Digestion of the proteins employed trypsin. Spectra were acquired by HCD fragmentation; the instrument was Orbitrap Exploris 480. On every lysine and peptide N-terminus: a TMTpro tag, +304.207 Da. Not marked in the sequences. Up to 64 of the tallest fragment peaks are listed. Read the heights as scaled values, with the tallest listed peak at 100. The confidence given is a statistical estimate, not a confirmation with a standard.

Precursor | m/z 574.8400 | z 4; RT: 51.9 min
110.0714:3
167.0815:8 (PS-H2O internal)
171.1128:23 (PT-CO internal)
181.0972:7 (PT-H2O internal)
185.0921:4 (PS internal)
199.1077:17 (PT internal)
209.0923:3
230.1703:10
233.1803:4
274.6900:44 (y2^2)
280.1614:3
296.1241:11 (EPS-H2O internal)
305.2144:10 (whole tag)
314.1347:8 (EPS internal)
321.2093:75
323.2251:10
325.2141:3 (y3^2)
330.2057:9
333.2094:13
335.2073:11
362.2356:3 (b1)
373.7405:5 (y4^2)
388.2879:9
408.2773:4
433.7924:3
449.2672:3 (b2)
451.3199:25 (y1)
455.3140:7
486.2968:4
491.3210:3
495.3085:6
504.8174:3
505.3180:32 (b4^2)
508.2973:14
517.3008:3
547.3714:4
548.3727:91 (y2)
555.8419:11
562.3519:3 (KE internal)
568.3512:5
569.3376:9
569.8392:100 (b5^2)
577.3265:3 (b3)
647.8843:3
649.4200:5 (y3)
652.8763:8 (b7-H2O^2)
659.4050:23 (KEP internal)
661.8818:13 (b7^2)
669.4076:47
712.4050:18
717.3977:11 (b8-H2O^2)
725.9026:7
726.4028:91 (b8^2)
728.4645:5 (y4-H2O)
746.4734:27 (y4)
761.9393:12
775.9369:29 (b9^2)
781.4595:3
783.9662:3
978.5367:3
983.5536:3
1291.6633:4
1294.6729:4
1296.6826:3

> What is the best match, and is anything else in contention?
1) GSQKEPSEVPTPK [99%]

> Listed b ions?
b1, b2, b3, b4, b5, b7, b8 and b9.